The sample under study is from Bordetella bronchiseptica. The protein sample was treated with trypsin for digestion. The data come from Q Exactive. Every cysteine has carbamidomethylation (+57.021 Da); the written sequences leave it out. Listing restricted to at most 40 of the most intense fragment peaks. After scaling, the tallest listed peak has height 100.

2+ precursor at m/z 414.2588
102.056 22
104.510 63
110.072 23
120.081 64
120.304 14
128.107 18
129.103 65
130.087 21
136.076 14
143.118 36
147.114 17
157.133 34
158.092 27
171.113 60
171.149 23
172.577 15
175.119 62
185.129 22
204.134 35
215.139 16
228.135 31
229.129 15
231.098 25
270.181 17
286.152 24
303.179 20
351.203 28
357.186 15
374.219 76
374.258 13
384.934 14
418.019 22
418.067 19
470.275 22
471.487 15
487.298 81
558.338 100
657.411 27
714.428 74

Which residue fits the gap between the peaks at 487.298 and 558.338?
Observed difference: 71.040. Matching residue: alanine (A). Residue mass: 71.037.

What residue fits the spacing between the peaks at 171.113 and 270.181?
The spacing of 99.068 matches valine (V), whose residue mass is 99.068.

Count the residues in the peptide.
A total of 9 residues.

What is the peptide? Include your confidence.
LGVALAGAR (confident)

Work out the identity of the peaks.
[(143.118, "a2+"), (157.133, "internal-AL-CO"), (158.092, "y1-NH3+"), (171.113, "b2+"), (175.119, "y1+"), (185.129, "internal-AL"), (228.135, "internal-GVA"), (229.129, "y2-NH3+"), (270.181, "b3+"), (286.152, "y3-NH3+"), (303.179, "y3+"), (357.186, "y4-NH3+"), (374.219, "y4+"), (470.275, "y5-NH3+"), (487.298, "y5+"), (558.338, "y6+"), (657.411, "y7+"), (714.428, "y8+")]

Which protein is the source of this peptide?
Shikimate dehydrogenase (NADP(+)) (aroE, Q7WF83), residues 119 to 127.